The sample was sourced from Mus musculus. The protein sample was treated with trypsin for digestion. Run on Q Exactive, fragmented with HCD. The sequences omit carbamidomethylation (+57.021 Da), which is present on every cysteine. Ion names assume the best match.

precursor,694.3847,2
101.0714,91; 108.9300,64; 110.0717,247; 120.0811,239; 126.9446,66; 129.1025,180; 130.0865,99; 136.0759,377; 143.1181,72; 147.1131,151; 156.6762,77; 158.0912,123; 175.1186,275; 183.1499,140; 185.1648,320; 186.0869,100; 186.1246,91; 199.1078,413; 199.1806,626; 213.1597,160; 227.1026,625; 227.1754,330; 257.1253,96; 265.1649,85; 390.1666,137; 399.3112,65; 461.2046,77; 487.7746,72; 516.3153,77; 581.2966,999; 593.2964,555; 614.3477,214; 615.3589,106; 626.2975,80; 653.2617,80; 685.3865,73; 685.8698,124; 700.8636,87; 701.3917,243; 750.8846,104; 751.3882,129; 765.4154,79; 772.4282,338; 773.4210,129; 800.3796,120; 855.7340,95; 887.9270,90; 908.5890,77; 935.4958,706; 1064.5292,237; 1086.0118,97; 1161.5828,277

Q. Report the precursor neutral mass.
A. 1386.755 Da, where the mass equals 2 times (m/z − 1.00728).

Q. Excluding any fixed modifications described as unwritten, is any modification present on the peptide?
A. Negative.

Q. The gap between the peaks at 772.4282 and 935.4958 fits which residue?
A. Spacing 163.0676 -> tyrosine (Y), residue mass 163.0633.

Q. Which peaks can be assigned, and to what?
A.
- 175.1186: y(1) +R
- 516.3153: y(4) +EIV
- 701.3917: y(6) +NA
- 772.4282: y(7) +A
- 935.4958: y(8) +Y
- 1064.5292: y(9) +E
- 1161.5828: y(10) +P
- 581.2966: y(10)^2+
- 227.1754: b(2) +LL
- 158.0912: y(1)-17
- 199.1806: a(2)
- 685.3865: parent-18^2+
- 685.8698: parent-17^2+
- 185.1648: int(IV-28)
- 186.0869: int(AN)
- 199.1078: int(PE-28)
- 213.1597: int(IV)
- 227.1026: int(PE)
- 257.1253: int(ANA)
- 390.1666: int(PEY)
- 461.2046: int(PEYA)
- 136.0759: imm(Y)

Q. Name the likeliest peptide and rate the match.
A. LLPEYANAEIVR (prob. 99%)

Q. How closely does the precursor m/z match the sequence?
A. The error is +3.0 ppm, given a calculated m/z of 694.3826.

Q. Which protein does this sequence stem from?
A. MYG1 exonuclease (Myg1, Q9JK81), residues 66 to 77.

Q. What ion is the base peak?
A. m/z: 581.2966 | Ion: y(10)^2+ | Description: the last 10 residues (PEYANAEIVR), charge 2+